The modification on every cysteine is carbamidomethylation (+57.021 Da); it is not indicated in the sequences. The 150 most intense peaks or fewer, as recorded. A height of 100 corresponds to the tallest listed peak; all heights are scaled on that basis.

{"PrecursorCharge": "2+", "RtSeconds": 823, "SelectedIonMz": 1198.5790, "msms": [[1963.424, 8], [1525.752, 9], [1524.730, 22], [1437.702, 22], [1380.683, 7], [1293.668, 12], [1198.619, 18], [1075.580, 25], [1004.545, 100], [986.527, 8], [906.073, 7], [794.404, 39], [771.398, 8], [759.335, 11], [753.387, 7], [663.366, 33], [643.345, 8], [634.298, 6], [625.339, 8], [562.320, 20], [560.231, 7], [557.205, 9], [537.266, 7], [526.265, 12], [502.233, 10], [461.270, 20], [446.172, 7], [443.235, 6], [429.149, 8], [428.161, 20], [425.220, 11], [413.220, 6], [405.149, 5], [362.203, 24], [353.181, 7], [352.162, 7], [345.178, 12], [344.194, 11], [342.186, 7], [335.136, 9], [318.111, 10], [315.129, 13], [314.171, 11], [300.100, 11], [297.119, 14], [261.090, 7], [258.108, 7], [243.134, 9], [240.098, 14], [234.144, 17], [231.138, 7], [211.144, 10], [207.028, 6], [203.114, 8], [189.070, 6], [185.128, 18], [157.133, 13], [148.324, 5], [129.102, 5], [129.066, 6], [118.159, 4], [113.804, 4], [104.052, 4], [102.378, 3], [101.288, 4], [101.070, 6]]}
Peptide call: ALEQGMELSGSSMAPIMTTVQSK (very high)
Mods: none | Mass error: +0.1 ppm | Bond coverage: 15 of 22 | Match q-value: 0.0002 | Order taken from the database: A1-L2, Q4-E7, S12-M13, P15-I16, S22-K23
Peak assignments: immonium Q (101.07) | immonium M (104.05) | y1-H2O (129.10) | a2 (157.13) | b2 (185.13) | int(GM) (189.07) | int(PI) (211.14) | y2 (234.14) | int(EQ-H2O) (240.10) | int(LE) (243.13) | int(EQ) (258.11) | int(ME) (261.09) | int(EQG-H2O) (297.12) | int(GME-H2O) (300.10) | b3 (314.17) | int(EQG) (315.13) | int(GME) (318.11) | int(PIM) (342.19) | y3-H2O (344.19) | y3-NH3 (345.18) | y3 (362.20) | int(MAPI) (413.22) | int(PIMT) (443.24) | int(EQGM) (446.17) | y4 (461.27) | y5 (562.32) | int(PIMTTV) (643.35) | y6 (663.37) | b7 (759.34) | y7 (794.40) | y9-H2O (986.53) | y9 (1004.55) | y10 (1075.58) | y12 (1293.67) | y13 (1380.68) | y14 (1437.70) | y15 (1524.73)

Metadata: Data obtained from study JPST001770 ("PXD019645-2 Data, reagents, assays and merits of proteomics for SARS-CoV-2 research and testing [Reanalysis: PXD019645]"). The digesting enzyme was trypsin. MS used: Orbitrap Fusion Lumos.